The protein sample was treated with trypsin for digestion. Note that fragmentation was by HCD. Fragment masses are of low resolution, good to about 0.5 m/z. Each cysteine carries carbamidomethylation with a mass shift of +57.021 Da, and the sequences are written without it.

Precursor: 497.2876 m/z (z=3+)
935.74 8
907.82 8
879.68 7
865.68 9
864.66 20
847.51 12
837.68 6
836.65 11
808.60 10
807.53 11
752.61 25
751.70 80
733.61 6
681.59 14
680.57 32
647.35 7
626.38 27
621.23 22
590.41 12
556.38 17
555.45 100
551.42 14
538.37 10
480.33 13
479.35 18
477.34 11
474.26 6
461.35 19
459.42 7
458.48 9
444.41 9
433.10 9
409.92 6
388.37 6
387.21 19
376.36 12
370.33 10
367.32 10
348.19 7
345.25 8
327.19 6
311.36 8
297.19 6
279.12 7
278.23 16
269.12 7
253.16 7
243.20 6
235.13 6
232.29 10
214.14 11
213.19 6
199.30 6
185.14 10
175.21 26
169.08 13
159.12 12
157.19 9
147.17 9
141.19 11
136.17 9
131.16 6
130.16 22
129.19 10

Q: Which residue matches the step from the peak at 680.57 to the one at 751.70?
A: Measured gap 71.13 versus residue mass 71.04: a match to alanine (A).

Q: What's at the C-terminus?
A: R (arginine).

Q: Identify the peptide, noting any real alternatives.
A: IRPALEALAPAPDR (confidence 0.99)

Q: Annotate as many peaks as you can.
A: {"y1-H2O": 157.19, "y1": 175.21, "y5 2+": 278.23, "b3": 367.32, "y7 2+ or y3-NH3": 370.33, "b7 2+": 376.36, "y3": 387.21, "y3 isotope": 388.37, "b8 2+": 433.10, "y4": 458.48, "y5-NH3": 538.37, "b5": 551.42, "y5": 555.45, "y5 isotope": 556.38, "y6": 626.38, "b6": 680.57, "b6 isotope": 681.59, "b7-H2O": 733.61, "b7": 751.70, "b7 isotope": 752.61, "b8": 864.66, "b8 isotope": 865.68, "b9": 935.74}

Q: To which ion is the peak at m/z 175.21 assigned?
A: Identity of m/z 175.21: y1 - the last residue (R), charge 1+.

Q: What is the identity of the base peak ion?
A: m/z 555.45 = y5; the last 5 residues (PAPDR), charge 1+.

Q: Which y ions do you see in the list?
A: y1, y3, y4, y5 and y6.

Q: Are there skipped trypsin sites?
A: Count: 0.